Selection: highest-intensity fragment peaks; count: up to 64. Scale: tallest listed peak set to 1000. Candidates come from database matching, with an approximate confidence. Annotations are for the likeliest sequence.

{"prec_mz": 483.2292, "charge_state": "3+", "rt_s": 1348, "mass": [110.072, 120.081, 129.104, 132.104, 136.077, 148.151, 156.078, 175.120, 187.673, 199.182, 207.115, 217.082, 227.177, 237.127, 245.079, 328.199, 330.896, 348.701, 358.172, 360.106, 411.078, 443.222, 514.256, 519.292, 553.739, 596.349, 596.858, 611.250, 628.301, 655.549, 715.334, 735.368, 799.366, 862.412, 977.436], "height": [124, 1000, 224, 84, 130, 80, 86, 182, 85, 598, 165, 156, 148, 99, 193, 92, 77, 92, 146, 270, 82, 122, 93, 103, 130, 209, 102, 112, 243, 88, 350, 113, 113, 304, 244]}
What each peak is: 175.120 (y1 +R); 443.222 (y3 +HM); 514.256 (y4 +A); 628.301 (y5 +N); 715.334 (y6 +S); 358.172 (y6(2+)); 862.412 (y7 +F); 977.436 (y8 +D); 553.739 (y9(2+) +E); 611.250 (y10(2+) +D); 227.177 (b2 +LL); 199.182 (a2); 217.082 (DE-CO internal); 245.079 (DE internal); 360.106 (DED internal); 110.072 (immonium H); 120.081 (immonium F)
Best match: LLDEDFSNAHMR [near certain]
Modified residues: none
Molecular formula: C61H94N18O21S
Theoretical neutral mass: 1446.6562 Da
Error: +6.6 ppm
Matched intensity: 69%
Bonds covered: 9 of 11
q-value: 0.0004
Protein: Ribonucleoside-triphosphate reductase class III catalytic subunit (SAMN02745219_00654, A0A1M6CET6)
Protein positions: 143-154
Measured neutral mass: 1446.666 Da
Residues the ladder does not order: H10-M11

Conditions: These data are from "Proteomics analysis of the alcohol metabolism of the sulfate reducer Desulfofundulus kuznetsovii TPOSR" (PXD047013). The sample was sourced from Desulfofundulus sp. TPOSR. Experimental condition: strain: TPOSR (DSM 110707); genome: GCF_011393055.1; material: cells; treatment: methanol (20 mM) as electron donor; time: mid-exponential phase. Enzymatic digestion was performed using trypsin. The peptide ions were fragmented by HCD; the mass spectrometer was Orbitrap Exploris 480.